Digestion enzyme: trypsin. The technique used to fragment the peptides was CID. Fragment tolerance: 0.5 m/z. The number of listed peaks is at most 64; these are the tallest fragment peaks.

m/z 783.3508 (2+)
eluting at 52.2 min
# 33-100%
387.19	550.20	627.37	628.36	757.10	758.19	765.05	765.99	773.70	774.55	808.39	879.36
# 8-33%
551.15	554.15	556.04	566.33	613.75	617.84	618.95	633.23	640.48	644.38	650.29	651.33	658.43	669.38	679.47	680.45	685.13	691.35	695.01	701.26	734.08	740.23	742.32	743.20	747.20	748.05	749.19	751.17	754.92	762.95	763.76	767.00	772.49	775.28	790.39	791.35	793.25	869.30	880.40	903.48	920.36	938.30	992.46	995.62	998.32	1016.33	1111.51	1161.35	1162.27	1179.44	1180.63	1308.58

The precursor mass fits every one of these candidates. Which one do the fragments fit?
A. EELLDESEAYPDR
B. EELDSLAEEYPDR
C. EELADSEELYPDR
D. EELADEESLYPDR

Best fit: B
Counting the matched b and y ions gives 4 for A, 9 for B, 6 for C and 6 for D.

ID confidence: 99%
Labelled peaks: 387.19 [y(3)] | 550.20 [y(4)] | 551.15 [y(4) 13C] | 669.38 [b(6)-H2O] | 679.47 [y(5)] | 680.45 [y(5) 13C] | 740.23 [b(7)-H2O] | 758.19 [b(7)] | 774.55 [precursor-H2O++] | 808.39 [y(6)] | 869.30 [b(8)-H2O] | 879.36 [y(7)] | 880.40 [y(7) 13C] | 992.46 [y(8)] | 998.32 [b(9)-H2O] | 1016.33 [b(9)] | 1179.44 [b(10)] | 1180.63 [b(10) 13C]